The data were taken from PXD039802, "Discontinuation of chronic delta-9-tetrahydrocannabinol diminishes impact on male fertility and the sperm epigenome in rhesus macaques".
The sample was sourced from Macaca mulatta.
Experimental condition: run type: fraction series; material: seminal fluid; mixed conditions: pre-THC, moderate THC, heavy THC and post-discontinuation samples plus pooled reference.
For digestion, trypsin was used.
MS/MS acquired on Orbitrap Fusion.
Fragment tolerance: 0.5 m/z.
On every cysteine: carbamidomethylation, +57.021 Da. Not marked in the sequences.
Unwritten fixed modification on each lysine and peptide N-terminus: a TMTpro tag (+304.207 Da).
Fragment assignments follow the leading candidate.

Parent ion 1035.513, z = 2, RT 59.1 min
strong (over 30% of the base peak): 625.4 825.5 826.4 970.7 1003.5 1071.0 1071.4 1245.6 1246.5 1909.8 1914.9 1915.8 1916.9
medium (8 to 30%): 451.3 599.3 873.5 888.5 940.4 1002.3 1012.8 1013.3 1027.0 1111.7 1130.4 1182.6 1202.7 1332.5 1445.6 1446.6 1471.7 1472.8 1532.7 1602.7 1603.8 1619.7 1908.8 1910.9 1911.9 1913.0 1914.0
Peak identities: 451.3 is y1, 599.3 is b2, 625.4 is y3, 825.5 is y5, 826.4 is y5+i, 888.5 is b4, 940.4 is y6, 1002.3 is b5, 1130.4 is b6, 1182.6 is y8, 1245.6 is b7, 1246.5 is b7+i, 1332.5 is b8, 1445.6 is b9, 1446.6 is b9+i, 1471.7 is y10, 1472.8 is y10+i, 1532.7 is b10, 1602.7 is y11, 1603.8 is y11+i, 1619.7 is b11
Peptide: YMCENQDSISSK
P(correct): 99%
Monoisotopic mass: 2069.0055 Da; Bonds covered: 10 of 11; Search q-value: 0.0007; Stretches of unproven order: C3-E4